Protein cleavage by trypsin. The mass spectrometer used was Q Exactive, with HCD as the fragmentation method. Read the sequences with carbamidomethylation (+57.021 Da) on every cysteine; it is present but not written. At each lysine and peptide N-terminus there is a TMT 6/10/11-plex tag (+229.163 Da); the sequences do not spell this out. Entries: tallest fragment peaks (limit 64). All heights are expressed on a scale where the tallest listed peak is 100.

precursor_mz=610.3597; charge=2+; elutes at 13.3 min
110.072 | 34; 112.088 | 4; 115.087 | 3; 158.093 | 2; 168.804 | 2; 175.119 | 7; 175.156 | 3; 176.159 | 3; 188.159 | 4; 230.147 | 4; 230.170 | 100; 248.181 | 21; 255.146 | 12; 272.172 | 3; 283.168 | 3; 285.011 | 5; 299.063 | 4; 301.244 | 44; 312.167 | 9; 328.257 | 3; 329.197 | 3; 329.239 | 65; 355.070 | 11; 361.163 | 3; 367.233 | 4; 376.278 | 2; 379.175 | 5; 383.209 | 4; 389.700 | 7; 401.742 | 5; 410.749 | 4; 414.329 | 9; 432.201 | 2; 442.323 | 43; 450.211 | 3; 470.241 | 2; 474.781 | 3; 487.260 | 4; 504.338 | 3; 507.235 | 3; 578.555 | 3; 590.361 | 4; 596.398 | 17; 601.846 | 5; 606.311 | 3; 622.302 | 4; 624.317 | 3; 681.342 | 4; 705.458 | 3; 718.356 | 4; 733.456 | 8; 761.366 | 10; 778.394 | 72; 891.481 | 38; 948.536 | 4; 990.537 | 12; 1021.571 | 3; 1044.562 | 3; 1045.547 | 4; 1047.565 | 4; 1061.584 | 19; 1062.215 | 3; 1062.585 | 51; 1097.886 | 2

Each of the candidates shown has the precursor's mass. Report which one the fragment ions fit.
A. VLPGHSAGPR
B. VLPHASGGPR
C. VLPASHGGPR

A fits best.

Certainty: 0.99
Peaks accounted for: 175.119 y1, 272.172 y2, 329.197 y3, 487.260 y5, 624.317 y6, 681.342 y7, 778.394 y8, 389.700 y8++, 891.481 y9, 329.239 b1, 442.323 b2, 596.398 b4, 733.456 b5, 367.233 b5++, 410.749 b6++, 948.536 b8, 474.781 b8++, 158.093 y1-NH3, 255.146 y2-NH3, 312.167 y3-NH3, 383.209 y4-NH3, 470.241 y5-NH3, 606.311 y6-H2O, 761.366 y8-NH3, 401.742 b6-H2O++, 301.244 a1, 414.329 a2, 705.458 a5, 601.846 precursor-NH3++, 379.175 internal PGHS, 450.211 internal PGHSA, 507.235 internal PGHSAG, 110.072 imm(H), 112.088 imm(R-NH3), 230.170 intact tag